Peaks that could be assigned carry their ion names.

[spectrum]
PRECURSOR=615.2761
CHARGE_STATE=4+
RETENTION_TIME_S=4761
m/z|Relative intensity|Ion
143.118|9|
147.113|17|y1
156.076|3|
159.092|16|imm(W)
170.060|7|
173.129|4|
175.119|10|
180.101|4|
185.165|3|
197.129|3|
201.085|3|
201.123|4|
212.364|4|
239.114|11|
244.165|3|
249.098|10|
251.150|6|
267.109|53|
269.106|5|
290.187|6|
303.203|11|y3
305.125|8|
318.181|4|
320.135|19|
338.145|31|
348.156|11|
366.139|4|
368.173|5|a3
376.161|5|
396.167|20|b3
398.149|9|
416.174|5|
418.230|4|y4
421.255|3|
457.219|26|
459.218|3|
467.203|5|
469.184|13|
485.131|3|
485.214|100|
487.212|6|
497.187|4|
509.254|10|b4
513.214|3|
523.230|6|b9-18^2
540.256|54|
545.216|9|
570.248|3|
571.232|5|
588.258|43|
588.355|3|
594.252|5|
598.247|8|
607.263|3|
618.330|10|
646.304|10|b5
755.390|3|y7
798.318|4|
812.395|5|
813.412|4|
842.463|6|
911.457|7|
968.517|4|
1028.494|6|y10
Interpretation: (-17.03)-QFHLHWGSSDDHGSEHTVDGVK, 90%
PTMs: cyclisation to pyroglutamate on the N-terminus
Precursor error: +0.8 ppm
Matched intensity: 16%
Bonds covered: 8 of 21
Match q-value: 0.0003

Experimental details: In terms of species, the sample is from Rattus norvegicus. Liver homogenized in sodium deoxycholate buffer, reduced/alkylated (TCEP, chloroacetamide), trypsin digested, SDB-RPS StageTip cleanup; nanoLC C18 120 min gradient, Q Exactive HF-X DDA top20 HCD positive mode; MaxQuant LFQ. Sample conditions: strain: Sprague-Dawley; material: liver; treatment: disulfiram; dose: 100 mg/kg body weight; medium: standard diet; time: 12 weeks. Cleaved with trypsin. The spectra were recorded with HCD fragmentation.